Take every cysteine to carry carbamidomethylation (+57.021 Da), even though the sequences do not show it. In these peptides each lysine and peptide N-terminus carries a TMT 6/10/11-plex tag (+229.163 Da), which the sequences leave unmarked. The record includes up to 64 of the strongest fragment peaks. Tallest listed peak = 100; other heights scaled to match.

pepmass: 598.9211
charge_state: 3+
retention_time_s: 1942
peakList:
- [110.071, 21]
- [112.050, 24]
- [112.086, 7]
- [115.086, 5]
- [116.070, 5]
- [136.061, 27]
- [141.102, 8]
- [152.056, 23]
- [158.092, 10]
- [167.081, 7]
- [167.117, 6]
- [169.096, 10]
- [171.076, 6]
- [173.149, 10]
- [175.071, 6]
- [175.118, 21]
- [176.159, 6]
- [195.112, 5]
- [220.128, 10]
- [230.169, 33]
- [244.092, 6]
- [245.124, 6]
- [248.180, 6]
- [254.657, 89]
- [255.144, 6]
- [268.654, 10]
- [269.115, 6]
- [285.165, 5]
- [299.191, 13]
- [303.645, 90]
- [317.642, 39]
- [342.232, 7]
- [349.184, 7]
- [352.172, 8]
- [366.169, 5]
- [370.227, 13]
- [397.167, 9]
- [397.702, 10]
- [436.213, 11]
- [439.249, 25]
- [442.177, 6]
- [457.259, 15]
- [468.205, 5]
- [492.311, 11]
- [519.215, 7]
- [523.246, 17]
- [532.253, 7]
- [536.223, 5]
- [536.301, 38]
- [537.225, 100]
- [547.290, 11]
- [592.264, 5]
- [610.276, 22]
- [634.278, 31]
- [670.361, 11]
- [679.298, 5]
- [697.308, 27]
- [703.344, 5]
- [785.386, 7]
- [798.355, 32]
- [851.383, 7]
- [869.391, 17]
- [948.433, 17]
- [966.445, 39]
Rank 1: S[Phospho]AS[Phospho]PPPATSSSSSSR
Confidence in the match: 99%
Could also be: n/a
PTMs: phosphorylation on S1 and phosphorylation on S3
Calculated monoisotopic mass: 1793.7437 Da
Precursor mass error: -1.2 ppm
Matched intensity: 42%
From protein: Splicing factor, arginine/serine-rich 19 (SCAF1, Q9H7N4)
Position in protein: 612-626
Species: Homo sapiens
Order taken from the database: S3-P4
Marked peaks: y1 (175.118), y3 (349.184), y4 (436.213), y5 (523.246), y6 (610.276), y7 (697.308), y8 (798.355), y9 (869.391), y10 (966.445), y11++ (532.253), b1 (397.167), b2 (468.205), y1-NH3 (158.092), y2-NH3 (245.124), y6-H2O (592.264), y7-H2O (679.298), y9-H2O (851.383), y10-H2O (948.433), b2-H3PO4 (370.227), b3-H3PO4 (537.225), b4-H3PO4 (634.278), Imm-R-NH3 (112.086), intact tag (230.169)

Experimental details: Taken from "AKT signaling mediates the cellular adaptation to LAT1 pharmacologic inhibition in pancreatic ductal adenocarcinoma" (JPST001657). The sample is from Homo sapiens. Proteolysis: trypsin. The mass spectrometer used for acquisition was Q Exactive.